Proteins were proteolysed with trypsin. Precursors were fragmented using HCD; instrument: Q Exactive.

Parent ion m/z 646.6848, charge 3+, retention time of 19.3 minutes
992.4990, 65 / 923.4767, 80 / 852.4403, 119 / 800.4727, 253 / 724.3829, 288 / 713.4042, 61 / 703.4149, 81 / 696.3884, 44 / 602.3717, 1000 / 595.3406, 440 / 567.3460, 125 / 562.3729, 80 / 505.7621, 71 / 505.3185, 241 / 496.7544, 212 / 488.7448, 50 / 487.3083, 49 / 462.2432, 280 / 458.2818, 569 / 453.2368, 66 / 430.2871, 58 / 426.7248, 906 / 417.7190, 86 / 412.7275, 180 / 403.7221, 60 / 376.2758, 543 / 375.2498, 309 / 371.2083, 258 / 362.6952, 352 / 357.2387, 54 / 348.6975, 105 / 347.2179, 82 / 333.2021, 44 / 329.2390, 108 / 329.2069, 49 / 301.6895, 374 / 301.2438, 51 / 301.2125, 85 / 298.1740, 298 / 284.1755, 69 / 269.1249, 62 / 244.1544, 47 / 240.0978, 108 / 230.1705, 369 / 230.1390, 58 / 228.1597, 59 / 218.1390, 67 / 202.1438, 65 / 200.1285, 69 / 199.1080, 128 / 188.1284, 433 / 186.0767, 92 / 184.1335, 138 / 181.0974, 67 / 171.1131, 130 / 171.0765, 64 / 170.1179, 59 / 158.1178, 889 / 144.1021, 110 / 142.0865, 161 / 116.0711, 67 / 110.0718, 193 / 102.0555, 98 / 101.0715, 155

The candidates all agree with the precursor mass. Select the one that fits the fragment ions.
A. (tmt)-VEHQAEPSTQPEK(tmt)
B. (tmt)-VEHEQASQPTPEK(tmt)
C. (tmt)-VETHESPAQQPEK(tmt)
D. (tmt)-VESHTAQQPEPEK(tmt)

Select B ((tmt)-VEHEQASQPTPEK(tmt)). In terms of matched b and y ions, the counts are 10 for A, 17 for B, 8 for C and 6 for D.

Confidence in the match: almost certain, 99%
Ion assignments: [(376.2758, "y(1)"), (505.3185, "y(2)"), (602.3717, "y(3)"), (301.6895, "y(3)++"), (703.4149, "y(4)"), (800.4727, "y(5)"), (329.2390, "b(1)"), (458.2818, "b(2)"), (595.3406, "b(3)"), (298.1740, "b(3)++"), (724.3829, "b(4)"), (362.6952, "b(4)++"), (852.4403, "b(5)"), (426.7248, "b(5)++"), (923.4767, "b(6)"), (462.2432, "b(6)++"), (505.7621, "b(7)++"), (487.3083, "y(2)-H2O"), (244.1544, "y(2)-H2O++"), (417.7190, "b(5)-H2O++"), (453.2368, "b(6)-H2O++"), (992.4990, "b(7)-H2O"), (496.7544, "b(7)-H2O++"), (301.2438, "a(1)"), (430.2871, "a(2)"), (567.3460, "a(3)"), (696.3884, "a(4)"), (171.1131, "int PT-CO"), (181.0974, "int PT-H2O"), (199.1080, "int PT"), (101.0715, "imm. Q"), (102.0555, "imm. E"), (110.0718, "imm. H"), (230.1705, "tag ion")]